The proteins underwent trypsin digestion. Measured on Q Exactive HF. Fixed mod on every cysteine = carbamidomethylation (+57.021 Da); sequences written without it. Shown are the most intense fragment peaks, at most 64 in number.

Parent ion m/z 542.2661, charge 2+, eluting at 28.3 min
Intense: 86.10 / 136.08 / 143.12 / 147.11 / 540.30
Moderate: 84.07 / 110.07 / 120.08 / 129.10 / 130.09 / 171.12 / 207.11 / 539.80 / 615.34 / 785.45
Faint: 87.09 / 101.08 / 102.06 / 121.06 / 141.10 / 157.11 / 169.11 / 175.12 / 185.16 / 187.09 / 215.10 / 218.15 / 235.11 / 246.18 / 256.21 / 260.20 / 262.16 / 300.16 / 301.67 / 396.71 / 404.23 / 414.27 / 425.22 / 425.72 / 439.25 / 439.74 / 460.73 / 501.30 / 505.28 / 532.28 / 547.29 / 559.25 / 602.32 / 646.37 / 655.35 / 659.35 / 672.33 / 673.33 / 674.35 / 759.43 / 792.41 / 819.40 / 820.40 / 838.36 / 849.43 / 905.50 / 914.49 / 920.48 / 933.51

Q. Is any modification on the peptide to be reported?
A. No, none to report.

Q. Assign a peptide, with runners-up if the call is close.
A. YAGHDFFVK
How sure: secure

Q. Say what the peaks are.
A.
147.11,y1
136.08,Y immonium
129.10,y1-H2O
120.08,F immonium
207.11,a2
110.07,H immonium
425.22,y7++
460.73,y8++
849.43,y7
396.71,y6++
235.11,b2
792.41,y6
246.18,y2
838.36,b7
215.10,b4++
655.35,y5
920.48,y8
Probably co-isolated: GLEGINSPVAK (2+, m/z 542.80): y2 218.15, y4 414.27, y5 501.30, y6 615.34, y8 785.45